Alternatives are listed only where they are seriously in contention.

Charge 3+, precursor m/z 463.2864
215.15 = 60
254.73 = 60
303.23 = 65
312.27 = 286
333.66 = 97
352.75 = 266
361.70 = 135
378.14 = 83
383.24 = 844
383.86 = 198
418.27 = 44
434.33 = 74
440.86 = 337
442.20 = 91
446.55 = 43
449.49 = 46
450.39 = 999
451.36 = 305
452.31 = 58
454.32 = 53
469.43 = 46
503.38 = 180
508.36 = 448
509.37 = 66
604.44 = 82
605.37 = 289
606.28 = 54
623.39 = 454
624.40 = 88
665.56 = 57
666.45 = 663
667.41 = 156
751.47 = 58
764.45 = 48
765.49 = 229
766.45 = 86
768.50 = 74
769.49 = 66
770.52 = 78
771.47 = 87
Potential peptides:
* [TMTpro]-VVYVDGK[TMTpro]: 45%
* [TMTpro]-FTIVDGK[TMTpro]: 35%
Assigned peaks, assuming the first: y2++ 254.73 | y3++ 312.27 | y4-H2O++ 352.75 | y4++ 361.70 | b4++ 383.24 | b5++ 440.86 | y1+ 451.36 | y1+ iso1 452.31 | b6++ 469.43 | b2+ 503.38 | y2+ 508.36 | y2+ iso1 509.37 | y3-H2O+ 605.37 | y3-H2O+ iso1 606.28 | y3+ 623.39 | y3+ iso1 624.40 | b3+ 666.45 | b3+ iso1 667.41 | b4+ 765.49 | b4+ iso1 766.45

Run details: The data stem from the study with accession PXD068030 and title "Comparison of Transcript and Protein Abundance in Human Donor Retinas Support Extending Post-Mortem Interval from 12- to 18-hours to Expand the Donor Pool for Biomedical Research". The specimen is from Homo sapiens. Enzymatic digestion was performed using trypsin. Fragment spectra were generated by CID and measured on Orbitrap Eclipse. Fragments were measured at unit resolution, so match them within 0.5 m/z.